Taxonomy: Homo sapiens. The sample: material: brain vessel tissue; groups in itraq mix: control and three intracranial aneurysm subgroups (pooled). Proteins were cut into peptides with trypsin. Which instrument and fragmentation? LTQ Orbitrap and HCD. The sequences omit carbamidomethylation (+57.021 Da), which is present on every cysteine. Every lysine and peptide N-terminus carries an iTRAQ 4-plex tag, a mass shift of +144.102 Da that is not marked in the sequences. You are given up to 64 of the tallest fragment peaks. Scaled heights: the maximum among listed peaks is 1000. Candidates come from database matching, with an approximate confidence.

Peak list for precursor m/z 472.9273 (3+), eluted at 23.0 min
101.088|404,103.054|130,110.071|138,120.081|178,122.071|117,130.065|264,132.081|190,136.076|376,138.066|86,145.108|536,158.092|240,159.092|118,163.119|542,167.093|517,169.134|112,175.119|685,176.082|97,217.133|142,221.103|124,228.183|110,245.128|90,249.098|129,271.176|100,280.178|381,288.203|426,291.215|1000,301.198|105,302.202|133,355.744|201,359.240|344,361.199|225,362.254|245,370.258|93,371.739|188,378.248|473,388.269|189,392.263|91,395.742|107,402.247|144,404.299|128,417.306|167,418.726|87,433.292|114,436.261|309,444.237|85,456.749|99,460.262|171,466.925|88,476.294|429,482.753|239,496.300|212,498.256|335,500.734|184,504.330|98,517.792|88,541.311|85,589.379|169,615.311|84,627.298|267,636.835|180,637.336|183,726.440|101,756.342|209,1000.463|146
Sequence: KPFEEHWR (confidence 99%)
Mods: only the fixed ones | Monoisotopic mass: 1415.7554 Da | Explained intensity: 27% | Cleavages seen: 6 of 7 | Precursor neutral mass: 1415.760 Da
Matched peaks: 175.12 [y1], 145.11 [intact tag], 498.26 [y3], 627.30 [y4], 158.09 [y1-NH3], 361.20 [y2], 756.34 [y5], 500.73 [y7++], 120.08 [immonium F], 460.26 [b5++], 417.31 [b1], 1000.46 [y7], 110.07 [immonium H], 159.09 [immonium W], 395.74 [b4++], 466.93 [prec-H2O+++]